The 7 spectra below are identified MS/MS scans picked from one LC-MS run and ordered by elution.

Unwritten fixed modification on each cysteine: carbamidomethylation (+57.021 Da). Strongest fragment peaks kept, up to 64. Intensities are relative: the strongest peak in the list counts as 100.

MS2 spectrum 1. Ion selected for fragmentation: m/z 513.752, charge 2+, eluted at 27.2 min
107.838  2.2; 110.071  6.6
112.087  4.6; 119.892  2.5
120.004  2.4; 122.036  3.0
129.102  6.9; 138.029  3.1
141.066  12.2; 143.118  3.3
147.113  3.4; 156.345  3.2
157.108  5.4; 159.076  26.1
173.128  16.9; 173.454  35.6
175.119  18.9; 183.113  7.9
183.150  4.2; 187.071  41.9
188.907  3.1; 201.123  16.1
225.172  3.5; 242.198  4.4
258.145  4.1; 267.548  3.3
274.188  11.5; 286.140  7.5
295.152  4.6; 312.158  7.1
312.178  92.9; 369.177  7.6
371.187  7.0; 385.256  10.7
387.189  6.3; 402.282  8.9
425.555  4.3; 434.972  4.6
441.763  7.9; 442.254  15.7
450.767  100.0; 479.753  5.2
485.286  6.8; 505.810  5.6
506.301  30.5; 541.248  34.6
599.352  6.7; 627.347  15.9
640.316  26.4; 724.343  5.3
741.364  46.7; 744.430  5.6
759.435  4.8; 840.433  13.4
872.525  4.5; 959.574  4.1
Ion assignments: y1 +R (175.119), y2 +H (312.178), y4 +NN[+0.9840] (541.248), y5 +V (640.316), y6 +T (741.364), y6 2+ (371.187), y7 +V (840.433), b2 +GE (187.071), b3 +V (286.140), b4 +T (387.189), y1-H2O (157.108), y2-NH3 (295.152), y6-NH3 (724.343), b4-H2O (369.177), a2 (159.076), a3 (258.145), internal-VT-CO (173.128), internal-VT-H2O (183.113), internal-VT (201.123), imm(H) (110.071), imm(R-NH3) (112.087)
Top hit: GEVTVNN[+0.9840]HR, fairly confident or GEVTVN[+0.9840]NHR, doubtful
Too few site-determining ions to place the modification firmly.
Modifications: deamidation on N7; Elemental formula: C41H67N15O16; Species: Fusobacterium nucleatum; Order not fixed by the main ion series: G1-E2, N6-N7

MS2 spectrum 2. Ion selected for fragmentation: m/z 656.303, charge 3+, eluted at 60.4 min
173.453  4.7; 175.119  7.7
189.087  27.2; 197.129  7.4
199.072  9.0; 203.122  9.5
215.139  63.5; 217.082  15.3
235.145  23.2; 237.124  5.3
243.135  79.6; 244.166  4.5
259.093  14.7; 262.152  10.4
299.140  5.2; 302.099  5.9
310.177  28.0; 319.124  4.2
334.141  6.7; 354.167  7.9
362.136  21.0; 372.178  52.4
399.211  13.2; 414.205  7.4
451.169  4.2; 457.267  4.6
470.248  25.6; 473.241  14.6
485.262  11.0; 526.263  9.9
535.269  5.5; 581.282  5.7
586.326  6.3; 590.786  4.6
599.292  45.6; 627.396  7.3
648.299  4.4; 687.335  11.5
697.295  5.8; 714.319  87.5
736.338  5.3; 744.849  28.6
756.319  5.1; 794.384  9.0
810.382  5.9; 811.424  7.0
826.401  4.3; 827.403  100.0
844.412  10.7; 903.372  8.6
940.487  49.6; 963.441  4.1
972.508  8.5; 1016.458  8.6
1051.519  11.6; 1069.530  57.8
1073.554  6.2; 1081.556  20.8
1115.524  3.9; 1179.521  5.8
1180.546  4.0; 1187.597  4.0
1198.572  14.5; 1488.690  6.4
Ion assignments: y2 +YK (310.177), y3 +Y (473.241), y3 2+ (237.124), y4 +I (586.326), y6 +EE (844.412), y7 +K (972.508), y8 +T (1073.554), y9 +N (1187.597), y11 2+ +GE (687.335), y12 +N[+0.9840] (1488.690), y12 2+ (744.849), y13 2+ +V (794.384), b2 +DT (217.082), y6-H2O (826.401), y12-NH3 2+ (736.338), b2-H2O (199.072), b3-H2O (362.136), a2 (189.087), internal-N[+0.9840]GE (302.099), internal-EEI-H2O (354.167), internal-EEI (372.178)
Top hit: DTYVN[+0.9840]GENTKEEIYYK, fairly confident
Modifications: deamidation on N5; Elemental formula: C87H127N19O33; Species: Fusobacterium nucleatum; Order not fixed by the main ion series: D1-T2, G6-E7, Y15-K16

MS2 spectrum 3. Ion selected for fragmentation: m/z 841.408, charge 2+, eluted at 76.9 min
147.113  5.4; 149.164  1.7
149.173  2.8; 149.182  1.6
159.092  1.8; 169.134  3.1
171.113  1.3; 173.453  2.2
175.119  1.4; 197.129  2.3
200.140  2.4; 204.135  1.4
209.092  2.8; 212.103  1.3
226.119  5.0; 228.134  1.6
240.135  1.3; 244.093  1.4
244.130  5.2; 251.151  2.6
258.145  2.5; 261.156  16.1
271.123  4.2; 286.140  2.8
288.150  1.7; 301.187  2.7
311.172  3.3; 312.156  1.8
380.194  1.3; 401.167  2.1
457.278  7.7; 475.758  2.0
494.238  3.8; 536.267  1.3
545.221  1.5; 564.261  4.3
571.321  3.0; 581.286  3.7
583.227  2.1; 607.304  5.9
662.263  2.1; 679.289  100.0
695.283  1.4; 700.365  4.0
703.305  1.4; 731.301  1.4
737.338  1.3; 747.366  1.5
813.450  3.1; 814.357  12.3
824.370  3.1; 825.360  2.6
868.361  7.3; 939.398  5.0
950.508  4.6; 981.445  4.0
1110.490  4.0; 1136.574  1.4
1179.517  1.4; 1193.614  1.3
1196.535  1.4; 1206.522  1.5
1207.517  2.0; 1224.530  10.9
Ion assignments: y1 +K (147.113), y2 +N (261.156), y4 +PV (457.278), y5 +N (571.321), y6 +E (700.365), y7 +I (813.450), y8 +H (950.508), y8 2+ (475.758), y10 +GW (1193.614), b3 +N[+0.9840]GI (286.140), b4 +D (401.167), b6 +SG (545.221), b7 +W (731.301), b8 +H (868.361), b9 +I (981.445), b10 +E (1110.490), b11 +N (1224.530), y2-NH3 (244.130), b11-H2O (1206.522), a3 (258.145), a7 (703.305), a11 (1196.535), internal-NPV (311.172), internal-HIE (380.194), internal-HIEN (494.238), imm(W) (159.092), b11-H2O isotope (1207.517)
Top hit: N[+0.9840]GIDSGWHIENPVNK via the M+1 peak, fairly confident
Modifications: deamidation on N1; Elemental formula: C73H109N21O25; Species: Fusobacterium nucleatum; Order not fixed by the main ion series: N1-I3, P12-V13

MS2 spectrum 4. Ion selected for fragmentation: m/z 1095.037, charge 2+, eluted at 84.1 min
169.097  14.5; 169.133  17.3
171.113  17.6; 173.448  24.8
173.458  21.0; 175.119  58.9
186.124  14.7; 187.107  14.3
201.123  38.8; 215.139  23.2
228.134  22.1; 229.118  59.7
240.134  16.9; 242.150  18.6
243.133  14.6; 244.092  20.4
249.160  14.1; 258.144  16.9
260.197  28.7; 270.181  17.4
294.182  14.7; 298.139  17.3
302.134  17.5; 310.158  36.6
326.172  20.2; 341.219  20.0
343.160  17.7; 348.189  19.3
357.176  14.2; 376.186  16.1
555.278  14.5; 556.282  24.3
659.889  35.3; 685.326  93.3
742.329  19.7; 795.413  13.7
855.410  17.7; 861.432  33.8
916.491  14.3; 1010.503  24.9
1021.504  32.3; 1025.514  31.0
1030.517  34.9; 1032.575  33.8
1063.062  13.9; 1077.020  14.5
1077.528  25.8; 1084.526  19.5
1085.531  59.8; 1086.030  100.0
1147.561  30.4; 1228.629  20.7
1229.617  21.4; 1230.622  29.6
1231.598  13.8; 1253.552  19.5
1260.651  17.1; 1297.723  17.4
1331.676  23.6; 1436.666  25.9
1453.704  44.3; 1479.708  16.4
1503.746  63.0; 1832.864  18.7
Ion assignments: y1 +R (175.119), y6 (795.413), y8 +SQ (1010.503), y9 +H (1147.561), y10 +I (1260.651), y12 +GW (1503.746), b2 +EL (243.133), b6 (685.326), y17-NH3 2+ (1021.504), b16-H2O (1832.864), a2 (215.139), prec-H2O 2+ (1085.531), prec-NH3 2+ (1086.030)
Top hit: ELGRNDGWIHSQIGWTYR via the M+1 peak, fairly confident
Modifications: none; Elemental formula: C98H142N30O28; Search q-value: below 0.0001; Species: Fusobacterium nucleatum; Order not fixed by the main ion series: E1-L2, G3-D6, G7-W8, S11-Q12, I13-Y17

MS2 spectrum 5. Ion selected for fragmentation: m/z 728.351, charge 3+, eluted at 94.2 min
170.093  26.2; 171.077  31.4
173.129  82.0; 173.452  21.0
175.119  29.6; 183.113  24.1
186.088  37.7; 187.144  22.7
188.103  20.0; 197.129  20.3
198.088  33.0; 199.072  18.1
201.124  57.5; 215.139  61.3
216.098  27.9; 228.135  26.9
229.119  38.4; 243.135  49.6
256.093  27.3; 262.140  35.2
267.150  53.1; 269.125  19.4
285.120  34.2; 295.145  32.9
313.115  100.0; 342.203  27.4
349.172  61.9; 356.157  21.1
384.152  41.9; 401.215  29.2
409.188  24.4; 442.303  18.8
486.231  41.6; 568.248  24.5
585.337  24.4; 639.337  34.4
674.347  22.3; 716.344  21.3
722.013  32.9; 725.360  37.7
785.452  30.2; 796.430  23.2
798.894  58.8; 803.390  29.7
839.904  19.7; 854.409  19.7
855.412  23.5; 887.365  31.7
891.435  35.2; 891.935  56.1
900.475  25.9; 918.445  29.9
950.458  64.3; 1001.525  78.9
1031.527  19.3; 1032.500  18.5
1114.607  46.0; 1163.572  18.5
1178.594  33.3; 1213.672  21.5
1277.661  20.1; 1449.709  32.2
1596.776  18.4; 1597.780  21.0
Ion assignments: y2 +DK (262.140), y3 +S (349.172), y4 +H (486.231), y7 +RFE (918.445), y8 +I (1031.527), y9 +F (1178.594), y10 +V (1277.661), y10 2+ (639.337), y12 +GD (1449.709), y12 2+ (725.360), y13 +F (1596.776), y13 2+ (798.894), y15 2+ +GQ (891.435), b2 +QS (216.098), y14-NH3 2+ (854.409), b2-H2O (198.088), b2-NH3 (199.072), b3-NH3 (256.093), b4-NH3 (313.115), b5-NH3 (384.152), b7-H2O (568.248), b10-H2O (887.365), b16-H2O 2+ (839.904), a2 (188.103), prec-H2O 3+ (722.013), internal-GQ (186.088), y15 2+ isotope (891.935), y13 isotope (1597.780)
Top hit: QSGGAGQFGDVFIRFEHSDK via the M+1 peak, confident
Modifications: none; Elemental formula: C96H140N28O31; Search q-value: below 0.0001; Species: Fusobacterium nucleatum; Order not fixed by the main ion series: Q1-S2, G3-A5, G6-Q7, G9-D10, R14-E16, D19-K20

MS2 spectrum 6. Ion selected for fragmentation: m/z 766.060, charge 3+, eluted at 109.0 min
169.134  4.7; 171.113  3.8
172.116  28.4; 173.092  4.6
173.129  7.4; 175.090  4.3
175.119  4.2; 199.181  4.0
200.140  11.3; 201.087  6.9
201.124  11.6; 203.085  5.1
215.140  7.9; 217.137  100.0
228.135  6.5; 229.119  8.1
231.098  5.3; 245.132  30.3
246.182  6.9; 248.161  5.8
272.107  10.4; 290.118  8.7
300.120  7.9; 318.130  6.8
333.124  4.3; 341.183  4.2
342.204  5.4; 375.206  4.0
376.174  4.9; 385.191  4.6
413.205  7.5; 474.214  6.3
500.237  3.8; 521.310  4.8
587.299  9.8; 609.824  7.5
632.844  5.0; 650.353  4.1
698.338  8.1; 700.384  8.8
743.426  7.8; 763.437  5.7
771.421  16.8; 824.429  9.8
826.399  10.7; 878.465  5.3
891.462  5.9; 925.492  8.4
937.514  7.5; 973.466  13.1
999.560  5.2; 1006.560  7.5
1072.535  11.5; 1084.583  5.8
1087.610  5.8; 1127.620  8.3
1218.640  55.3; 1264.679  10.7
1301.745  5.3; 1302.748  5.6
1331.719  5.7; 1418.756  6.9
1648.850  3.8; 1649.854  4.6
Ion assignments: y2 +VK (246.182), y4 +QF (521.310), y5 +E (650.353), y6 +L (763.437), y7 +D (878.465), y8 +K (1006.560), y10 +PD (1218.640), y10 2+ (609.824), y11 +I (1331.719), y12 +S (1418.756), y14 +TE (1648.850), b2 +MI (245.132), b3 +M (376.174), a2 (217.137), internal-MAS-H2O (272.107), internal-MAS (290.118), internal-TES-H2O (300.120), internal-TES (318.130), internal-PDK (341.183), internal-QFV (375.206), internal-SIPD (413.205), internal-PDKDLE (698.338), y14 isotope (1649.854)
Top hit: MIMASITESIPDKDLEQFVK via the M+1 peak, confident
Modifications: none; Elemental formula: C101H167N23O33S2; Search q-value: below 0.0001; Species: Fusobacterium nucleatum; Order not fixed by the main ion series: M1-I2, A4-I6, T7-E8, P11-D12, Q17-F18, V19-K20

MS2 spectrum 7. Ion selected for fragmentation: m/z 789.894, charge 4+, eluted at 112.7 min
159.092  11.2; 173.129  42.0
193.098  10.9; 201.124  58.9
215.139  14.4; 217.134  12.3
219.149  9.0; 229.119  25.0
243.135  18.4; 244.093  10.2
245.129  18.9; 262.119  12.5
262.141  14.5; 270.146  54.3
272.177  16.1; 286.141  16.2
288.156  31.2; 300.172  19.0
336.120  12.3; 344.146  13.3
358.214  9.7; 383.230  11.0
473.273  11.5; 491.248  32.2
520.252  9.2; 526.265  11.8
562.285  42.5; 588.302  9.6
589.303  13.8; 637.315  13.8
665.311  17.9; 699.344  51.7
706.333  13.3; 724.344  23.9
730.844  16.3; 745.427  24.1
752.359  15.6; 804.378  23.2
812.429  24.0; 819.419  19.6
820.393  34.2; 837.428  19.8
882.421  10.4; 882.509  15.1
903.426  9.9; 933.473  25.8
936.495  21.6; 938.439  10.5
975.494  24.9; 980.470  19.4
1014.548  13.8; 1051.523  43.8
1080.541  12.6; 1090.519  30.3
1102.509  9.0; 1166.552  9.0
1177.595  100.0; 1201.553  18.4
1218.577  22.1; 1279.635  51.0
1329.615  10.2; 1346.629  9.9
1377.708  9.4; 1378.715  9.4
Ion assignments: y2 +DK (262.141), y4 +TQ (491.248), y5 +A (562.285), y6 +H (699.344), y7 +L (812.429), y8 +Y (975.494), y9 +D (1090.519), y10 +Q (1218.577), y11 +Q (1346.629), y12 2+ +N (730.844), y13 2+ +F (804.378), y15 2+ +GV (882.421), b2 +LW (300.172), b5 +EAH (637.315), b6 +S (724.344), b7 +I (837.428), b8 +V (936.495), b9 +D (1051.523), b9 2+ (526.265), b11 +LD (1279.635), y10-NH3 (1201.553), y11-NH3 (1329.615), y11-NH3 2+ (665.311), b6-H2O (706.333), b7-H2O (819.419), a2 (272.177), internal-SI-CO (173.129), internal-SI (201.124), internal-DL (229.119), internal-QD (244.093), internal-FN (262.119), internal-DLG (286.141), internal-DLD (344.146), imm(W) (159.092)
Top hit: LWEAHSIVDLDLGVFNQQDYLHATQDK via the M+1 peak, confident
Modifications: none; Elemental formula: C142H211N37O45; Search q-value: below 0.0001; Species: Fusobacterium nucleatum; Order not fixed by the main ion series: L1-W2, E3-H5, L10-D11, G13-V14, T24-Q25, D26-K27

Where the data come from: Biological source: Fusobacterium nucleatum subsp. nucleatum ATCC 23726. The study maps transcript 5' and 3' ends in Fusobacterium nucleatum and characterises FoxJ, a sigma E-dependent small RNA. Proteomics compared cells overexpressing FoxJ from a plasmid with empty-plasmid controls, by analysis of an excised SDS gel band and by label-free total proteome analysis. Gel band excision with in-gel trypsin digestion, or reduction/alkylation, acetone precipitation, Lys-C/trypsin digestion of total protein; nanoLC-MS/MS on Orbitrap Fusion ETD with EASY-nLC 1000; MaxQuant label-free quantification. Conditions of this sample: strain: ATCC 23726; material: cells; genome: NZ_CP028109.1. Protein cleavage by trypsin. Spectra were recorded on Orbitrap Fusion using HCD fragmentation.